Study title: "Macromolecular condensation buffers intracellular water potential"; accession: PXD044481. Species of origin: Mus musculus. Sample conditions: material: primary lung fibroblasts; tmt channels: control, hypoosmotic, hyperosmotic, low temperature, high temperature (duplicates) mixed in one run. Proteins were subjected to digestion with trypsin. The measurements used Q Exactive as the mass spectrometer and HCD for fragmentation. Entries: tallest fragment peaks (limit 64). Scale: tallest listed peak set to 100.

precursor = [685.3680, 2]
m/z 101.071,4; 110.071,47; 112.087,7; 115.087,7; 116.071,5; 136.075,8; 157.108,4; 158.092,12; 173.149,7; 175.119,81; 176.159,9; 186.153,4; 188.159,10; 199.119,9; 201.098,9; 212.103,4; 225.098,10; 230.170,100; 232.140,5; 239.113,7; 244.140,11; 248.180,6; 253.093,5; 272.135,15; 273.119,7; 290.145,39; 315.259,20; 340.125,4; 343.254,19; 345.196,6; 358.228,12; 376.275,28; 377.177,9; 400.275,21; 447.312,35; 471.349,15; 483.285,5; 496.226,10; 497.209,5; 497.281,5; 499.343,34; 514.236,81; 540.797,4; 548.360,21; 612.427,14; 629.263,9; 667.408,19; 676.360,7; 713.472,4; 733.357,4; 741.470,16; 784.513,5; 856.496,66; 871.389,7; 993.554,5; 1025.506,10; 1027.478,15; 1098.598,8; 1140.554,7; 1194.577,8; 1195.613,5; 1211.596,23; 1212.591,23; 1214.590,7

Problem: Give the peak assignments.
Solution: 110.07 is imm H, 112.09 is imm R-NH3, 157.11 is y1-H2O, 158.09 is y1-NH3, 175.12 is y1, 225.10 is internal-HS, 230.17 is whole tag, 253.09 is internal-DH, 272.14 is y2-H2O, 273.12 is y2-NH3, 290.15 is y2, 315.26 is a1, 340.13 is internal-DHS, 343.25 is b1, 377.18 is y3, 400.28 is b2, 471.35 is a3, 496.23 is y4-H2O, 497.21 is y4-NH3, 497.28 is b7++, 499.34 is b3, 514.24 is y4, 540.80 is b8++, 612.43 is b4, 629.26 is y5, 676.36 is prec-H2O++, 713.47 is a5, 741.47 is b5, 856.50 is b6, 871.39 is y7, 993.55 is b7, 1027.48 is y9, 1195.61 is b9

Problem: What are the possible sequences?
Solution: [TMT6plex]-LGVIEDHSN[Deamidated]R
Chance of being right: 0.99
Other possibilities: nothing close

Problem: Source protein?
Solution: Endoplasmin (Hsp90b1, P08113), residues 494 to 503.

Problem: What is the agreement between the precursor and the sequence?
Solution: From the calculated m/z, 685.3673, an error of +1.0 ppm follows.

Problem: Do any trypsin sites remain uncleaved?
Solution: None were missed.

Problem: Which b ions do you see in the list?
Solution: b1, b2, b3, b4, b5, b6, b7, b8 and b9.